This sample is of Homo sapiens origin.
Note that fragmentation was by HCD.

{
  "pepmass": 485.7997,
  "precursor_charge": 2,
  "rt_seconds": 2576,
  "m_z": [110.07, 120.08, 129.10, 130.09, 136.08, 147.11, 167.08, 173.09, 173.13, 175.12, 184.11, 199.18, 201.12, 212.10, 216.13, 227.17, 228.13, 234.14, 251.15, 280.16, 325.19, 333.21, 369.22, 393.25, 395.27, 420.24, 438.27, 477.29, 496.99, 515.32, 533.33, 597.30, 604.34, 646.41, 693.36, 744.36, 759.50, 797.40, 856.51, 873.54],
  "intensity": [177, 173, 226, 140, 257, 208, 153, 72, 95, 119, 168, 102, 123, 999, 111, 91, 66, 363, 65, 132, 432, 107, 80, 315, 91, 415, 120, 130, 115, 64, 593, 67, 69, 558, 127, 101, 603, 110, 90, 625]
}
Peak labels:
129.10 → y1-H2O
130.09 → y1-NH3
147.11 → y1
173.13 → LS-CO internal
184.11 → a2
199.18 → LL-CO internal
201.12 → LS internal
212.10 → b2
216.13 → y2-H2O
227.17 → LL internal
228.13 → NL internal
234.14 → y2
325.19 → b3
333.21 → y3
420.24 → y4
438.27 → b4
515.32 → y5-H2O
533.33 → y5
646.41 → y6
759.50 → y7
856.51 → y8-NH3
873.54 → y8
Peptide: PNLLLSVSK
Assignment confidence: 0.99
Competing matches: -
Monoisotopic mass: 969.5859 Da
Mass error: -1.1 ppm
Intensity explained: 73%
Cleavages seen: 8 of 8
Organism: Homo sapiens
Stretches of unproven order: none